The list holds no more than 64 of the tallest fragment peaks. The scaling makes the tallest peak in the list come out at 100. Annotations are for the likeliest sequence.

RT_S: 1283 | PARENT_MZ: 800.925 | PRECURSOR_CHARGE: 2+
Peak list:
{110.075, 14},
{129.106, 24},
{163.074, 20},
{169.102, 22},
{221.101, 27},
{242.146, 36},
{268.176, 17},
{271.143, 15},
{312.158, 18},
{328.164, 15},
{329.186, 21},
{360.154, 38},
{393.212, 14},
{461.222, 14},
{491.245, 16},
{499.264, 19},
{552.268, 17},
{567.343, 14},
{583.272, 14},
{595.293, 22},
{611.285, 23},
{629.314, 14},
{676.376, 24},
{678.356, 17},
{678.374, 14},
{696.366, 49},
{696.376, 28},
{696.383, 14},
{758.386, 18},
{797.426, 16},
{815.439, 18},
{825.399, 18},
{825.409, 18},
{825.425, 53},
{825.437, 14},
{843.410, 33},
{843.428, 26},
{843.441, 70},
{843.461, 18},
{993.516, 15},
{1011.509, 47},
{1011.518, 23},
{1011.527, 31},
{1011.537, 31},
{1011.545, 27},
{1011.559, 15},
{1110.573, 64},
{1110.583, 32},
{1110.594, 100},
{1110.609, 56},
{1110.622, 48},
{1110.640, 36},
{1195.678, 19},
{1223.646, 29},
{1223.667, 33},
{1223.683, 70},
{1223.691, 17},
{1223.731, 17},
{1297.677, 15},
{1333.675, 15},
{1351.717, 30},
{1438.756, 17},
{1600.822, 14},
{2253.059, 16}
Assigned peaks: y2+ +SG at 163.074, y5+ +LQS at 491.245, b7+ at 696.366, b8+ +F at 843.441, b10+ +PA at 1011.527, b11+ +V at 1110.594, b12+ +L at 1223.683, b13+ +Q at 1351.717, b13++ at 676.376, b14+ +S at 1438.756, y4-H2O+ at 360.154, b7-H2O+ at 678.356, b8-H2O+ at 825.425, b10-H2O+ at 993.516, a8+ at 815.439, a12+ at 1195.678
Call: LTSGVHTFPAVLQSSG (0.90)
PTMs: none | Matched intensity: 35% | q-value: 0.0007 | Precursor neutral mass: 1599.835 Da | Stretches of unproven order: L1-T7, P9-A10, S15-G16

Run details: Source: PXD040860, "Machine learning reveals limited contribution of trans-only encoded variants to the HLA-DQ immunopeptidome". The sample analysed here came from Homo sapiens. Sample details: run type: fraction series; strain: IHW09084; material: HLA-homozygous B lymphoblastoid cells; medium: RPMI with 15% fetal bovine serum and sodium pyruvate; extract: HLA-DQ-bound peptides (SPVL3 antibody affinity eluate); fraction: RP-HPLC fraction 21. These peptides were analyzed without prior protease digestion. The instrument in this experiment was TripleTOF 5600.